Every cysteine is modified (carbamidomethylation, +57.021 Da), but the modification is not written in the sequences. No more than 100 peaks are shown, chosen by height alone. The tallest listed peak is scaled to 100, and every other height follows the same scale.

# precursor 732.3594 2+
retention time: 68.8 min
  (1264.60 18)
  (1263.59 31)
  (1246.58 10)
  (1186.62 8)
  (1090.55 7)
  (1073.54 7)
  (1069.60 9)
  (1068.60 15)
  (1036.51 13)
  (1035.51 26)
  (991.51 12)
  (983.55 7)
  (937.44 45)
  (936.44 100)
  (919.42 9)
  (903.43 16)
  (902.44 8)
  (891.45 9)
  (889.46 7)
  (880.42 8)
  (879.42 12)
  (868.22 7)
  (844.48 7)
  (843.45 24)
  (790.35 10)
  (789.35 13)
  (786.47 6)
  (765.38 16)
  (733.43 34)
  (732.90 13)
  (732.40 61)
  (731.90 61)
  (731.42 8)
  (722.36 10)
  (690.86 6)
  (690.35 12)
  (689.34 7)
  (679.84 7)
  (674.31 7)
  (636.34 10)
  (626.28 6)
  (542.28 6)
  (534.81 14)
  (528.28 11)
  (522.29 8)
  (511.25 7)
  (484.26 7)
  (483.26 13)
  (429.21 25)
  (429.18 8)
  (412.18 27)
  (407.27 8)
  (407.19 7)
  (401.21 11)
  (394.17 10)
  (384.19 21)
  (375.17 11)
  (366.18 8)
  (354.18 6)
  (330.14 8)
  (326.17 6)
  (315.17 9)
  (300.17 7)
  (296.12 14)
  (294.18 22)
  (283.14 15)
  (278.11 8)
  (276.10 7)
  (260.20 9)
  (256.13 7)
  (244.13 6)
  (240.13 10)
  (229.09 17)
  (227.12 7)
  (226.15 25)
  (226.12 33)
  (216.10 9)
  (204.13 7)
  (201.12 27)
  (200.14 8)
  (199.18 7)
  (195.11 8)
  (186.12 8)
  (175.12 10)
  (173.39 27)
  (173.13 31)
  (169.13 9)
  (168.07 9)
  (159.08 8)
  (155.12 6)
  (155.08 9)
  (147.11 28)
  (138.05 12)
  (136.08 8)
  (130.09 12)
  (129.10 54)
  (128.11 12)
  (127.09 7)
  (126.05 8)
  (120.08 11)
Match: VTGGNVGNENDIFK (confidence 99%)
Chemical formula: C62H98N18O23
Theoretical neutral mass: 1462.7052 Da
Mass error: -0.7 ppm
Observed mass: 1462.704 Da
Specificity: one end was not made by the enzyme
Peak labels:
147.11,y1
294.18,y2
407.27,y3
522.29,y4
636.34,y5
765.38,y6
879.42,y7
936.44,y8
1035.51,y9
1263.59,y12
201.12,b2
315.17,b4
429.21,b5
528.28,b6
129.10,y1-H2O
130.09,y1-NH3
919.42,y8-NH3
1246.58,y12-NH3
674.31,y13-NH3 2+
240.13,b3-H2O
412.18,b5-NH3
511.25,b6-NH3
173.13,a2
401.21,a5
216.10,internal TGG
229.09,internal GGN
330.14,internal TGGN
120.08,imm. F
880.42,y7 iso1
937.44,y8 iso1
1036.51,y9 iso1
1264.60,y12 iso1

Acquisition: Label-free metaproteomics of stool microbes from healthy volunteers and ulcerative colitis patients, run in parallel with 16S rRNA sequencing, to find proteins differing between the groups. A subset of samples was also enriched with a biotinylated fluorophosphonate probe to profile active serine hydrolases. Experimental condition: organism: human gut microbiota; material: fecal microbes (stool). Enzymatic digestion was performed using trypsin. The fragmentation method was HCD, and the measurements were made on Orbitrap Fusion.